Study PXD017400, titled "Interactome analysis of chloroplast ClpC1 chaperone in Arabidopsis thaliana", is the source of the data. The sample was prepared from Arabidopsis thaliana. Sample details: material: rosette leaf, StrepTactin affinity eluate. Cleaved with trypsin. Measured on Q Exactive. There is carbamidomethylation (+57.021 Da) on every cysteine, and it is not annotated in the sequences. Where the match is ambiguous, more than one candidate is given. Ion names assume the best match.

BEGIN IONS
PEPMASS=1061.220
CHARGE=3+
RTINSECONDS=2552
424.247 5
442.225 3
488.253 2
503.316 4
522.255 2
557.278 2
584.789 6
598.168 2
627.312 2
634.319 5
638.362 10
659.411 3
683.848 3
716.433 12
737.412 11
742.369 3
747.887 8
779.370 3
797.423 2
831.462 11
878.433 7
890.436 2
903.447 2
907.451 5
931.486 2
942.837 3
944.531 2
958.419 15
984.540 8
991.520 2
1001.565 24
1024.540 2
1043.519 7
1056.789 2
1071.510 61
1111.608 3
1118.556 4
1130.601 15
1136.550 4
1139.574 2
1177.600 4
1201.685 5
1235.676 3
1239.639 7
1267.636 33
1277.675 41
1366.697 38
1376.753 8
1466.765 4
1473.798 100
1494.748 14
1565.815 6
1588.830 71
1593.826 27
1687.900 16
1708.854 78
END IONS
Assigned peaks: y5 at 503.316 | y7 +GV at 659.411 | y8 +G at 716.433 | y9 +D at 831.462 | y10 +L at 944.531 | y11 +G at 1001.565 | y12 +E at 1130.601 | y13 +F at 1277.675 | y14 +V at 1376.753 | y15 +P at 1473.798 | y15²⁺ at 737.412 | y16 +D at 1588.830 | y17 +V at 1687.900 | b9 at 958.419 | b10 +I at 1071.510 | b11²⁺ +P at 584.789 | b12 +V at 1267.636 | b12²⁺ at 634.319 | b13 +V at 1366.697 | b13²⁺ at 683.848 | b14 +Q at 1494.748 | b14²⁺ at 747.887 | b15 +V at 1593.826 | b15²⁺ at 797.423 | b16 +D at 1708.854 | b17²⁺ +P at 903.447 | y11-NH3 at 984.540 | a10 at 1043.519 | a12 at 1239.639 | a14 at 1466.765
Candidates:
* DQSPGTRSEIPVVQVDPVFEGLDGGVGSLVK [0.99]
Share of listed intensity explained: 88%; Backbone bonds with an ion: 17 of 30; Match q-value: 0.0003; Neutral mass: 3180.638 Da; Stretches of unproven order: D1-E9, G25-V26, G27-K31